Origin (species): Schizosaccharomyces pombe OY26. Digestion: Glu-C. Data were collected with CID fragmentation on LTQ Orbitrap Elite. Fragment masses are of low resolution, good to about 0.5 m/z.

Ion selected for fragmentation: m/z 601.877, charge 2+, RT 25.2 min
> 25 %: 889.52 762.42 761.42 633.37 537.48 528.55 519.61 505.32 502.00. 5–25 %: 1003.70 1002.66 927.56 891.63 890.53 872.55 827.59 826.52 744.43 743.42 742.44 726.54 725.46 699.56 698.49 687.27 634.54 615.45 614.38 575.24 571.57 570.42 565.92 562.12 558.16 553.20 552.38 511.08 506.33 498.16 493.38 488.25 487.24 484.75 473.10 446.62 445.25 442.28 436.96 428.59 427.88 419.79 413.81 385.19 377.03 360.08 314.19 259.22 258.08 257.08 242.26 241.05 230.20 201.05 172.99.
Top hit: SLLKKKKTQE
How sure: confident, 99%
Theoretical neutral mass: 1201.7394 Da | Intensity explained: 64% | Bond coverage: 8 of 9 | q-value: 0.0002 | Protein match: Large ribosomal subunit protein uL30C (rpl701, O60143) | Location: 19-28 | Precursor neutral mass: 1201.739 Da | Order not shown by the fragments: S1-L2
Peak identities: 172.99 [a2], 201.05 [b2], 258.08 [y2-H2O], 314.19 [b3], 360.08 [y3-NH3], 377.03 [y3], 413.81 [b7++], 442.28 [b4], 445.25 [y7++], 487.24 [y4-H2O], 502.00 [y8++], 505.32 [y4], 506.33 [y4 isotope], 528.55 [b9++], 552.38 [b5-H2O], 570.42 [b5], 633.37 [y5], 634.54 [y5 isotope], 698.49 [b6], 699.56 [b6 isotope], 743.42 [y6-H2O], 761.42 [y6], 762.42 [y6 isotope], 826.52 [b7], 827.59 [b7 isotope], 872.55 [y7-NH3], 889.52 [y7], 890.53 [y7 isotope], 927.56 [b8], 1002.66 [y8], 1003.70 [y8 isotope]